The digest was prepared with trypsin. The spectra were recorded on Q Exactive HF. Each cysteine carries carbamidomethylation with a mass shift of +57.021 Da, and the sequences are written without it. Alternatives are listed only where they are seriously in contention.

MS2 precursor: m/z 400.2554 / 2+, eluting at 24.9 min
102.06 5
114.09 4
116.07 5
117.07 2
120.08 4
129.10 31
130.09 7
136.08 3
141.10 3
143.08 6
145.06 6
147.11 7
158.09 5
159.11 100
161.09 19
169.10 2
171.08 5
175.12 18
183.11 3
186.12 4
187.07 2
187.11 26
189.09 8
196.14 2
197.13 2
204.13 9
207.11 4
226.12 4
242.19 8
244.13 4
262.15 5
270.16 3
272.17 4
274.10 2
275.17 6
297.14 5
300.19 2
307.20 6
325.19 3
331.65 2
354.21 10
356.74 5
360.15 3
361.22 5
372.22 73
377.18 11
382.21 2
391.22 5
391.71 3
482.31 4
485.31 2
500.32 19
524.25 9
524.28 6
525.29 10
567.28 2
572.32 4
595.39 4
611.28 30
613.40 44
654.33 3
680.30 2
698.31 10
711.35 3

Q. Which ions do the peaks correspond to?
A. y1 at 147.11, y2 at 204.13, y3 at 275.17, y4 at 372.22, y5 at 500.32, y6 at 613.40, y6^2+ at 307.20, y7^2+ at 356.74, b2 at 187.11, b3 at 300.19, y1-18 at 129.10, y1-17 at 130.09, y2-18 at 186.12, y4-18 at 354.21, b2-18 at 169.10, a2 at 159.11, internal PAG at 226.12, internal LK at 242.19

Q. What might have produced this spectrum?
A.
* SVLKPAGK (secure)

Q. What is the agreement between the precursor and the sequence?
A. Compared with the calculated m/z (400.2554), the error amounts to -0.1 ppm.

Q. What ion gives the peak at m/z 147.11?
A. Ion: y1. m/z: 147.11. Corresponds to the last residue (K), charge 1+.

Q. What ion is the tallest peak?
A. The peak at m/z 159.11 is assigned to a2, which represents the first 2 residues (SV), charge 1+, minus CO.